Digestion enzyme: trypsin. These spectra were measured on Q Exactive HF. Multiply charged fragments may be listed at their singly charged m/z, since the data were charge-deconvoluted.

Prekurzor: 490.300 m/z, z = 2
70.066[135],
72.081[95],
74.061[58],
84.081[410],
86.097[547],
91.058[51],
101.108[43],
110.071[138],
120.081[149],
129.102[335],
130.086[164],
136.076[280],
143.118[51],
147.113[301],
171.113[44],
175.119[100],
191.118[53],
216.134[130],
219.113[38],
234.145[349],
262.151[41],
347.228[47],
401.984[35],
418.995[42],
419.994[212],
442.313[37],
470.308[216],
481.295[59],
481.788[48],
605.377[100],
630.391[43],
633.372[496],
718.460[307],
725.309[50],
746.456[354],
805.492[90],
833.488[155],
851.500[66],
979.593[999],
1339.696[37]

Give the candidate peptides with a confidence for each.
RLSIYLSK [almost certain, 99%]

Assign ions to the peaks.
immonium K-NH3 = 84.081 | immonium L/I = 86.097 | immonium K = 101.108 | y1-H2O = 129.102 | y1-NH3 = 130.086 | immonium Y = 136.076 | y1 = 147.113 | y2-H2O = 216.134 | y2 = 234.145 | y3 = 347.228 | a4 = 442.313 | b4 = 470.308 | precursor-H2O++ = 481.295 | precursor-NH3++ = 481.788 | a5 = 605.377 | b5 = 633.372 | a6 = 718.460 | b6 = 746.456 | a7 = 805.492 | b7 = 833.488 | precursor = 979.593

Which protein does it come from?
Type 2 DNA topoisomerase 6 subunit B (top6B, A0A2K5ARN6), residues 549 to 556.

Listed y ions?
y1, y2 and y3.

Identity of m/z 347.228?
What appears at m/z 347.228 is y3, namely the last 3 residues (LSK), charge 1+.